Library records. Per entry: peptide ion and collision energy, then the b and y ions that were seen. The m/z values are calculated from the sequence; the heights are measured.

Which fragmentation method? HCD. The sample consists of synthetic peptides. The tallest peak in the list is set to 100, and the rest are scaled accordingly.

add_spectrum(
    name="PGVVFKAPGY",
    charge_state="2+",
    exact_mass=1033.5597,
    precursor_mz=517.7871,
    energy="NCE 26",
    peakList={155.081: (77, "b2"), 182.081: (21, "y1"), 239.103: (6, "y2"), 254.150: (100, "b3"), 336.155: (80, "y3"), 353.218: (51, "b4"), 398.739: (10, "b8^2"), 407.193: (34, "y4"), 427.250: (11, "b9^2"), 440.750: (4, "y8^2"), 500.287: (11, "b5"), 535.287: (26, "y5"), 628.382: (12, "b6"), 682.356: (93, "y6"), 699.419: (46, "b7"), 781.424: (86, "y7"), 796.472: (2, "b8"), 853.493: (10, "b9"), 880.493: (26, "y8"), 937.514: (43, "y9")}
)

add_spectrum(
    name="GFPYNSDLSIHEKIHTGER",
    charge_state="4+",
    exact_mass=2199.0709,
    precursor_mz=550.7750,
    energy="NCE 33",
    peakList={175.119: (33, "y1"), 205.097: (26, "b2"), 300.148: (12, "y5^2"), 361.183: (17, "y3"), 369.528: (27, "y9^3"), 407.223: (8, "y10^3"), 420.738: (7, "y7^2"), 436.234: (15, "y11^3"), 462.231: (39, "y4"), 473.928: (28, "y12^3"), 485.259: (15, "y8^2"), 541.281: (22, "y14^3"), 553.789: (75, "y9^2"), 579.296: (55, "y15^3"), 599.290: (44, "y5"), 610.331: (29, "y10^2"), 633.650: (29, "y16^3"), 653.847: (64, "y11^2"), 666.001: (48, "y17^3"), 710.389: (57, "y12^2"), 712.374: (35, "y6"), 767.902: (38, "y13^2"), 811.418: (82, "y14^2"), 840.469: (25, "y7"), 868.440: (100, "y15^2"), 869.931: (23, "b15^2"), 949.971: (45, "y16^2"), 969.511: (31, "y8"), 1106.570: (25, "y9")}
)

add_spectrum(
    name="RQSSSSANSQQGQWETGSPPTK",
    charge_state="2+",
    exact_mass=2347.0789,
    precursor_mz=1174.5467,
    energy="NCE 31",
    peakList={345.213: (10, "y3"), 442.266: (100, "y4"), 529.298: (9, "y5"), 546.263: (3, "b5"), 586.320: (8, "y6"), 687.367: (13, "y7"), 704.332: (6, "b7"), 816.410: (6, "y8"), 818.375: (5, "b8"), 831.367: (3, "b15^2"), 1002.489: (7, "y9"), 1033.466: (9, "b10"), 1161.524: (8, "b11"), 1187.569: (5, "y11"), 1315.628: (6, "y12"), 1346.604: (11, "b13"), 1532.684: (5, "b14"), 1661.726: (14, "b15"), 1762.774: (7, "b16"), 1819.795: (6, "b17"), 1906.827: (43, "b18")}
)

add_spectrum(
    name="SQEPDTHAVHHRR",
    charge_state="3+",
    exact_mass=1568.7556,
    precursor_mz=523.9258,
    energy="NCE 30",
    peakList={175.119: (2, "y1"), 216.098: (31, "b2"), 345.140: (9, "b3"), 388.225: (1, "y6^2"), 456.755: (1, "y7^2"), 507.279: (22, "y8^2"), 564.792: (4, "y9^2"), 613.318: (100, "y10^2"), 677.840: (52, "y11^2")}
)

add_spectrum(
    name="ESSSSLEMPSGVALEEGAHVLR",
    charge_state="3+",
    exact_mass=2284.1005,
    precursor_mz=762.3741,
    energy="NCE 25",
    peakList={175.119: (5, "y1"), 217.082: (4, "b2"), 288.203: (2, "y2"), 304.114: (2, "b3"), 387.271: (2, "y3"), 455.741: (2, "y8^2"), 512.283: (3, "y9^2"), 524.330: (3, "y4"), 547.801: (3, "y10^2"), 591.262: (2, "b6"), 625.846: (2, "y12^2"), 652.389: (5, "y6"), 669.362: (4, "y13^2"), 717.889: (100, "y14^2"), 720.305: (4, "b7"), 781.432: (6, "y7"), 783.409: (53, "y15^2"), 847.930: (52, "y16^2"), 904.472: (24, "y17^2"), 910.474: (8, "y8"), 947.988: (14, "y18^2"), 991.504: (10, "y19^2"), 1023.558: (6, "y9"), 1035.020: (7, "y20^2"), 1094.595: (6, "y10"), 1434.770: (4, "y14")}
)

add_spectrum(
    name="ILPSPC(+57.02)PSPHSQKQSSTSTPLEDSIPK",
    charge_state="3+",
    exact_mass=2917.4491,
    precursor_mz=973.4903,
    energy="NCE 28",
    peakList={147.113: (5, "y1"), 227.175: (43, "b2"), 244.166: (100, "y2"), 357.250: (3, "y3"), 411.260: (5, "b4"), 444.282: (18, "y4"), 449.748: (4, "y8^2"), 559.309: (7, "y5"), 668.344: (3, "b6"), 688.351: (4, "y6"), 779.396: (6, "b14^2"), 809.420: (8, "y15^2"), 866.428: (16, "b16^2"), 916.952: (8, "b17^2"), 916.965: (8, "y17^2"), 999.536: (10, "y9"), 1034.021: (16, "y19^2"), 1086.540: (12, "b10"), 1086.568: (12, "y10"), 1126.064: (50, "y21^2"), 1187.615: (9, "y11"), 1206.079: (7, "y22^2"), 1254.605: (52, "y23^2"), 1274.647: (7, "y12"), 1281.611: (5, "b24^2"), 1298.121: (12, "y24^2"), 1338.153: (18, "b25^2"), 1346.648: (82, "y25^2"), 1361.679: (13, "y13"), 1489.738: (5, "y14")}
)

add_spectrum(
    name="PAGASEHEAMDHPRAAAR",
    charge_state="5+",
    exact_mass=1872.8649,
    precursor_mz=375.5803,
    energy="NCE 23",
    peakList={169.097: (8, "b2"), 175.119: (3, "y1"), 214.466: (2, "y6^3"), 226.119: (3, "b3"), 246.156: (1, "y2"), 260.153: (13, "y7^3"), 272.669: (1, "y5^2"), 297.156: (4, "b4"), 298.495: (1, "y8^3"), 317.193: (1, "y3"), 321.196: (100, "y6^2"), 325.648: (5, "b7^2"), 342.175: (2, "y9^3"), 365.854: (5, "y10^3"), 384.188: (4, "b5"), 388.230: (2, "y4"), 389.725: (52, "y7^2"), 390.170: (7, "b8^2"), 408.868: (2, "y11^3"), 411.837: (5, "b12^3"), 425.688: (13, "b9^2"), 447.239: (12, "y8^2"), 454.555: (32, "y12^3"), 491.208: (2, "b10^2"), 497.569: (5, "y13^3"), 512.759: (10, "y9^2"), 526.579: (52, "y14^3"), 548.277: (16, "y10^2"), 550.258: (39, "y15^3"), 569.266: (91, "y16^3"), 612.799: (18, "y11^2"), 650.289: (1, "b7"), 681.328: (9, "y12^2"), 789.366: (2, "y14^2")}
)

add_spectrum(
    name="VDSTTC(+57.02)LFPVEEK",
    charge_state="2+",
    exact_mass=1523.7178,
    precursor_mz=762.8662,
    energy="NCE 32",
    peakList={147.113: (5, "y1"), 215.103: (25, "b2"), 276.155: (12, "y2"), 302.135: (6, "b3"), 403.182: (1, "b4"), 405.198: (14, "y3"), 504.266: (4, "y4"), 511.255: (2, "y8^2"), 561.779: (1, "y9^2"), 601.319: (100, "y5"), 748.388: (45, "y6"), 777.345: (1, "b7"), 861.472: (21, "y7"), 924.413: (1, "b8"), 1021.502: (25, "y8"), 1122.550: (22, "y9"), 1223.598: (6, "y10"), 1310.630: (7, "y11"), 1425.657: (4, "y12")}
)

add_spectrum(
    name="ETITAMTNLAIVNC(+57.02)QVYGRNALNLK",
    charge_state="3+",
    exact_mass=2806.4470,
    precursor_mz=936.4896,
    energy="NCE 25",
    peakList={231.098: (18, "b2"), 344.182: (10, "b3"), 445.229: (13, "b4"), 516.266: (7, "b5"), 647.307: (7, "b6"), 775.399: (13, "y13^2"), 824.933: (27, "y14^2"), 881.475: (25, "y15^2"), 916.994: (78, "y16^2"), 973.536: (30, "y17^2"), 975.482: (11, "b9"), 1030.557: (58, "y18^2"), 1081.081: (100, "y19^2"), 1146.601: (95, "y20^2"), 1182.120: (58, "y21^2"), 1232.644: (76, "y22^2"), 1289.186: (20, "y23^2")}
)